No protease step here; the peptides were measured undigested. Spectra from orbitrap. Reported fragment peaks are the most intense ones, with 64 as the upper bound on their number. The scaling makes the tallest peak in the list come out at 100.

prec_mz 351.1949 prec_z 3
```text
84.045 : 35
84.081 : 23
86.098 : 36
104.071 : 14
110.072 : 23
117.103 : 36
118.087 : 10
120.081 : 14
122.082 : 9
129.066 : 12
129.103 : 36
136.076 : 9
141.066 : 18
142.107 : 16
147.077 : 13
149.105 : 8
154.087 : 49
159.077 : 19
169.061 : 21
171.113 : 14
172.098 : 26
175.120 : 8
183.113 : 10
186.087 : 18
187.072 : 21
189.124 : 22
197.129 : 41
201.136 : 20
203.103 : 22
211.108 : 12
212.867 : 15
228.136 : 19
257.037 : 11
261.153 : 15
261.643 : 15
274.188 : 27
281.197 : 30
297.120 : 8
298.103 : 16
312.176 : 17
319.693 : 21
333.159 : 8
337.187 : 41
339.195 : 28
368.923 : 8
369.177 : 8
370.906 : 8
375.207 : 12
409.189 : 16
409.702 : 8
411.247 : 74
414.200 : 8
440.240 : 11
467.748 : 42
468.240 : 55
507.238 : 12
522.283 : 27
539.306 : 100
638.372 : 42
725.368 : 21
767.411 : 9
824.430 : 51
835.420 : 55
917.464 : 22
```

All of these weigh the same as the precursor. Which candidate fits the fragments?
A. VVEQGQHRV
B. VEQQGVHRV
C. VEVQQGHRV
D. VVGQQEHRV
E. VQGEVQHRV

The answer is E, VQGEVQHRV. b and y ions matched: 5 for A, 4 for B, 4 for C, 4 for D and 11 for E.

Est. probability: 0.99
Fragment annotation: {"y4": 539.306, "y3": 411.247, "y8-NH3²⁺": 468.240, "y7": 824.430, "b8²⁺": 467.748, "y5": 638.372, "Imm-E-H2O": 84.045, "y4-NH3": 522.283, "y2": 274.188, "Imm-H": 110.072, "b8-NH3": 917.464, "y5²⁺": 319.693, "b2": 228.136, "y4-NH3²⁺": 261.643, "b2-NH3": 211.108, "y6-H2O²⁺": 375.207, "y1": 118.087, "y6": 767.411, "b4": 414.200}